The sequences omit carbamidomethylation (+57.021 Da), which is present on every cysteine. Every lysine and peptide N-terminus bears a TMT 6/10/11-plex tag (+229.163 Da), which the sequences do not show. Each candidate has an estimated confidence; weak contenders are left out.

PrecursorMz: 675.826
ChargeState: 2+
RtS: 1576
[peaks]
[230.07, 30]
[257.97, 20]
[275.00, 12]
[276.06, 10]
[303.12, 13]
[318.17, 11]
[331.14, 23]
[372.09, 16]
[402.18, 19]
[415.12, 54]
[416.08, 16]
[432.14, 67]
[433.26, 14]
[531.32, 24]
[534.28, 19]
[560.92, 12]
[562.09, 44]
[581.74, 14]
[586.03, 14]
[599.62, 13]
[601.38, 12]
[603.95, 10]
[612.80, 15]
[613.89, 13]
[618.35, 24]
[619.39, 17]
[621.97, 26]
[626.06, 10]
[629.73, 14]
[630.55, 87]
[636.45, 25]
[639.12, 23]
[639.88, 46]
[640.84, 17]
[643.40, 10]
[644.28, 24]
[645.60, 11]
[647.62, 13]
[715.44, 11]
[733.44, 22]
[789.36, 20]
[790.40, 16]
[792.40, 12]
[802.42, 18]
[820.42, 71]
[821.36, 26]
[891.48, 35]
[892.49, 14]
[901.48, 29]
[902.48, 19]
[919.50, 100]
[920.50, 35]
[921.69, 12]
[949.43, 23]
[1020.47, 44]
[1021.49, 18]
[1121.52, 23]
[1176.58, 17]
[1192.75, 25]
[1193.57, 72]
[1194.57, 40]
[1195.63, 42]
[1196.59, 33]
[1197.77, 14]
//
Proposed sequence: TACGNSVPCR
ID confidence: confident
PTMs: only the fixed ones | Calculated monoisotopic mass: 1349.6383 Da | Protein's organism: Pelagomonas calceolata
Marked peaks: 318.17: y2-NH3 | 331.14: b1 | 402.18: b2 | 432.14: y3 | 433.26: y3 13C | 531.32: y4 | 534.28: a3 | 601.38: b4-H2O or y5-NH3 | 618.35: y5 | 715.44: b5-H2O or y6-NH3 | 733.44: b5 | 789.36: y7 | 792.40: a6 | 802.42: b6-H2O | 820.42: b6 | 821.36: b6 13C | 901.48: b7-H2O | 919.50: b7 | 920.50: b7 13C | 949.43: y8 | 1020.47: y9 | 1021.49: y9 13C | 1176.58: b9

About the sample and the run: Taxonomy: Pelagomonas calceolata. Experimental condition: strain: CCMP1756; material: cells; medium: Aquil synthetic seawater; mixed conditions: iron replete, deplete and resupply at high and low light, day and night, plus pooled reference; fraction: 3. The protease used was trypsin. For these measurements the instrument was LTQ Orbitrap Velos and fragmentation was done by CID. Expect fragment mass errors of up to 0.5 m/z.